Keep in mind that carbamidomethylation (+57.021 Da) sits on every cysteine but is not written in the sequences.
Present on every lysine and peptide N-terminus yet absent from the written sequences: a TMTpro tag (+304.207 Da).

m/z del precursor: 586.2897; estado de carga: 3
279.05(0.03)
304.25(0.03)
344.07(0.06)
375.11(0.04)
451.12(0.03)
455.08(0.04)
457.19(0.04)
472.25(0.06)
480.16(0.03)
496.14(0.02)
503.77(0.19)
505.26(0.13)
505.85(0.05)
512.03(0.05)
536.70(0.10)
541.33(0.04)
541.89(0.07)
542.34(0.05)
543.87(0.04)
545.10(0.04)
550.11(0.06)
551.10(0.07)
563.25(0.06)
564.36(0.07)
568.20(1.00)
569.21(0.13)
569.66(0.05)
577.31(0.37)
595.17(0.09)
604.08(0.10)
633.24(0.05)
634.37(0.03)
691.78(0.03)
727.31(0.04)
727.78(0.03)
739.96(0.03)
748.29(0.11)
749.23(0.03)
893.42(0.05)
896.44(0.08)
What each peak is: {"505.26": "b6^2", "748.29": "y6", "896.44": "b5", "633.24": "y5", "727.31": "b10^2", "304.25": "y2", "749.23": "y6 M+1", "691.78": "b9^2"}
Candidate: LESFDLDEEAER (prob. 0.90)
PTMs: only the fixed ones | Elemental formula: C69[13C]7H118N16[15N]2O29 | Theoretical neutral mass: 1755.8488 Da | Error: -0.8 ppm | Bonds covered: 5 of 11 | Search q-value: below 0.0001 | Protein match: DNA-directed RNA polymerase subunit beta' (rpoC, A0A291QEE4) | Location: 265-276 | Taxon: Streptomyces formicae | Precursor neutral mass: 1755.847 Da | Residues whose order the peaks leave open: L1-D5, E11-R12

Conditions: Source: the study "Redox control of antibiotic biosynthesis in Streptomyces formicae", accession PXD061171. Organism: Streptomyces formicae. Sample conditions: material: whole-cell biomass; medium: SFM agar; time: 5 days growth. Proteins were cut into peptides with trypsin. MS2 spectra: CID, acquired on Orbitrap Eclipse. Expect fragment mass errors of up to 0.5 m/z.